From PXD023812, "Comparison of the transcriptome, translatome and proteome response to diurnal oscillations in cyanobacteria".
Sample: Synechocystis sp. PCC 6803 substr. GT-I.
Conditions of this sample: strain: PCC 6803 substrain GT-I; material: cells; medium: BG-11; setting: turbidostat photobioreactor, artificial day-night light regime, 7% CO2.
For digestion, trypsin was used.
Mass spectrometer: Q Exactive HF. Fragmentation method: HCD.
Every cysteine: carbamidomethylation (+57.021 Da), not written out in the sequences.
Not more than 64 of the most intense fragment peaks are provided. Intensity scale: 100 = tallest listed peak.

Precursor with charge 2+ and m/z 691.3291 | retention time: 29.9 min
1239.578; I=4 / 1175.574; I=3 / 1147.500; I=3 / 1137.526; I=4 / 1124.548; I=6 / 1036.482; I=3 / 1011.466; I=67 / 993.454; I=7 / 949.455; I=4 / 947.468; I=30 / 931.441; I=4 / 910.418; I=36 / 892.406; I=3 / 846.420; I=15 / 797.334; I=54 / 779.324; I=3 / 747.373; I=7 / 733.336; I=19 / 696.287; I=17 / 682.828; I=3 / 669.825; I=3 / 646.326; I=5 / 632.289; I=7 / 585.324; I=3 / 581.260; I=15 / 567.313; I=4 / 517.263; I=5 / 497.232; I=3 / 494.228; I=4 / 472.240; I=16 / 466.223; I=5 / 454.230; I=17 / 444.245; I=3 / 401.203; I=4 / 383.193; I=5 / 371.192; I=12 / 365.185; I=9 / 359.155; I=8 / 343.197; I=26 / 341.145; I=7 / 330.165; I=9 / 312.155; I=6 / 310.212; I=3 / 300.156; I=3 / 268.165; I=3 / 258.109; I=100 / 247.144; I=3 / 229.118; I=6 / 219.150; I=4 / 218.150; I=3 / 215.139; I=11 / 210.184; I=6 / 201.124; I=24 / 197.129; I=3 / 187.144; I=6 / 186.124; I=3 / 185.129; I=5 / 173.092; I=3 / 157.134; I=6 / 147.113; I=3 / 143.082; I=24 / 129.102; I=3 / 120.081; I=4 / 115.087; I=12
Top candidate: AADITLTDSEM[+15.9949]AK (confidence 0.99)
PTMs: oxidation on M11 | Elemental formula: C56H96N14O24S | Theoretical neutral mass: 1380.6443 Da | Bonds covered: 11 of 12 | Protein: Aldo/keto reductase slr0942 (slr0942, P74308) | Taxon: Synechocystis sp. | Residues whose order the peaks leave open: none
Fragment ions:
m/z 115.09: a2
m/z 129.10: y1-H2O
m/z 143.08: b2
m/z 147.11: y1
m/z 187.14: int. IT-CO
m/z 197.13: int. IT-H2O
m/z 201.12: y2-NH3
m/z 215.14: int. IT
m/z 218.15: y2
m/z 229.12: int. DI
m/z 258.11: b3
m/z 300.16: int. ADI
m/z 312.16: int. DIT-H2O
m/z 330.17: int. DIT
m/z 343.20: a4
m/z 365.19: y3
m/z 371.19: b4
m/z 401.20: int. ADIT
m/z 444.25: a5
m/z 454.23: b5-H2O
m/z 472.24: b5
m/z 494.23: y4
m/z 497.23: y9-H2O^2+
m/z 517.26: y5-CH4SO
m/z 567.31: b6-H2O
m/z 581.26: y5
m/z 585.32: b6
m/z 632.29: y6-CH4SO
m/z 696.29: y6
m/z 733.34: y7-CH4SO
m/z 779.32: y7-H2O
m/z 797.33: y7
m/z 846.42: y8-CH4SO
m/z 892.41: y8-H2O
m/z 910.42: y8
m/z 947.47: y9-CH4SO
m/z 993.45: y9-H2O
m/z 1011.47: y9
m/z 1124.55: y10
m/z 1175.57: y11-CH4SO
m/z 1239.58: y11